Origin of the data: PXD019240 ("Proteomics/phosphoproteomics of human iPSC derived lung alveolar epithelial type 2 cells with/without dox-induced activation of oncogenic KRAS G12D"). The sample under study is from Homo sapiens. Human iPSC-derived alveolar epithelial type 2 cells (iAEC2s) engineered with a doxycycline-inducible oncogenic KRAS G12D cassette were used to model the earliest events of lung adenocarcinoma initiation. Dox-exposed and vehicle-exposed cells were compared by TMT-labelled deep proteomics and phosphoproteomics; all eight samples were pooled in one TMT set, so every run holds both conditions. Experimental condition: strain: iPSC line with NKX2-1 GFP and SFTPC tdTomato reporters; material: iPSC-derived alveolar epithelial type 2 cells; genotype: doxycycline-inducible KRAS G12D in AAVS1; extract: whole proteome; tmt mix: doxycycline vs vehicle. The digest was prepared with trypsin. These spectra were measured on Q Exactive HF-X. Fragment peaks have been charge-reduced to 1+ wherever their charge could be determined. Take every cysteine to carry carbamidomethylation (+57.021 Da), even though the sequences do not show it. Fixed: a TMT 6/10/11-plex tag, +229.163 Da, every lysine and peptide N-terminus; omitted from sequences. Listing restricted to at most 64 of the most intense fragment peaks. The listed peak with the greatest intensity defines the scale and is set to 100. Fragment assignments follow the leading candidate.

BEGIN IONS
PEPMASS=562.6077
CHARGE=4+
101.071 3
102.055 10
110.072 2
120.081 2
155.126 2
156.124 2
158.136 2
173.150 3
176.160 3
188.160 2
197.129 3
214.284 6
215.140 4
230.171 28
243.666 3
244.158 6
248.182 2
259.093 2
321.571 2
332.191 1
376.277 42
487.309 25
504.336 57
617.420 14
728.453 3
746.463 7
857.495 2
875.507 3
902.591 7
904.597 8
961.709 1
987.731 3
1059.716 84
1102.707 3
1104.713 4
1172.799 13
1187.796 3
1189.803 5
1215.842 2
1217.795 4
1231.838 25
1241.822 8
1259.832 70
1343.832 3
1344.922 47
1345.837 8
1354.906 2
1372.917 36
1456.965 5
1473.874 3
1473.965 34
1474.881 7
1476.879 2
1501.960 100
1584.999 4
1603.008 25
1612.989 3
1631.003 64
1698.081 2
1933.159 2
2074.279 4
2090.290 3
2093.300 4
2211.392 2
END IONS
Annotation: 376.277 is y1+, 504.336 is y2+, 617.420 is y3+, 746.463 is y4+, 875.507 is y5+, 1059.716 is b3+, 1172.799 is b4+, 1259.832 is b5+, 1372.917 is b6+, 1501.960 is b7+, 1631.003 is b8+, 487.309 is y2-NH3+, 244.158 is y2-NH3++, 728.453 is y4-H2O+, 857.495 is y5-H2O+, 1241.822 is b5-H2O+, 1354.906 is b6-H2O+, 1612.989 is b8-H2O+, 1231.838 is a5+, 1344.922 is a6+, 1473.965 is a7+, 1603.008 is a8+, 259.093 is int EE, 101.071 is Imm-Q, 102.055 is Imm-E, 230.171 is intact tag
Candidate: KKDLSLEEIQK (near certain, 99%)
Modifications: only the fixed ones
Molecular formula: C90[13C]16H183N19[15N]4O28
Backbone bonds with an ion: 8 of 10
Neutral mass: 2246.402 Da